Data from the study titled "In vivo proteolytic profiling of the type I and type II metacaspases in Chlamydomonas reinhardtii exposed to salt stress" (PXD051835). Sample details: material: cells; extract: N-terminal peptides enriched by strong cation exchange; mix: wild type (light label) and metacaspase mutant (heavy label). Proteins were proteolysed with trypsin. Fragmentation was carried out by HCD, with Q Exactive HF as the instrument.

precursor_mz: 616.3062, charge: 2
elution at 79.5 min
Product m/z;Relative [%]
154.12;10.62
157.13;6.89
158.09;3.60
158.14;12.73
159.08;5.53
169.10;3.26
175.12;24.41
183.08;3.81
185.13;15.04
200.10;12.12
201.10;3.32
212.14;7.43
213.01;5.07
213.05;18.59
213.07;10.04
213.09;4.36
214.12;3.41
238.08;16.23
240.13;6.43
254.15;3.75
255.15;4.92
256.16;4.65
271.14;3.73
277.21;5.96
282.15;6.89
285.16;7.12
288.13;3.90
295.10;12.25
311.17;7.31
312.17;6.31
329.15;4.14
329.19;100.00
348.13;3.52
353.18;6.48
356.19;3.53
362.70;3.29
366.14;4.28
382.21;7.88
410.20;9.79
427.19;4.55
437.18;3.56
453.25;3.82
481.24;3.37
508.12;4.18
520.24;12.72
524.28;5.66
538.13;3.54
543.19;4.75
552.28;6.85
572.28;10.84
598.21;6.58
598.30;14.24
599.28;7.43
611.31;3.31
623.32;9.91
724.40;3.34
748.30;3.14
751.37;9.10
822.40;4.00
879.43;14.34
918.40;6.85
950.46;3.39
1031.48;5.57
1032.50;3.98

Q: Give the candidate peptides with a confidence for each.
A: [Gln->pyro-Glu]-QAVAGAQAVYDR
Est. probability: 0.99
Alternatives: none

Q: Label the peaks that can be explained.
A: y1 (175.12) | y8 (879.43) | AGA internal (200.10) | y5 (623.32) | b5 (410.20) | y6 (751.37) | a5 (382.21) | b3 (282.15) | y4 (552.28) | b4 (353.18) | a6 (453.25) | b2 (183.08) | a3 (254.15) | AQA internal (271.14) | y1-NH3 (158.09) | y9 (950.46) | b6 (481.24)

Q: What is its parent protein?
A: Uncharacterized protein (CHLRE_16g682475v5, A0A2K3CW04), residues 459 to 470.

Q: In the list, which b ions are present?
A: b2, b3, b4, b5 and b6.

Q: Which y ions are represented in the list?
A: y1, y4, y5, y6, y8 and y9.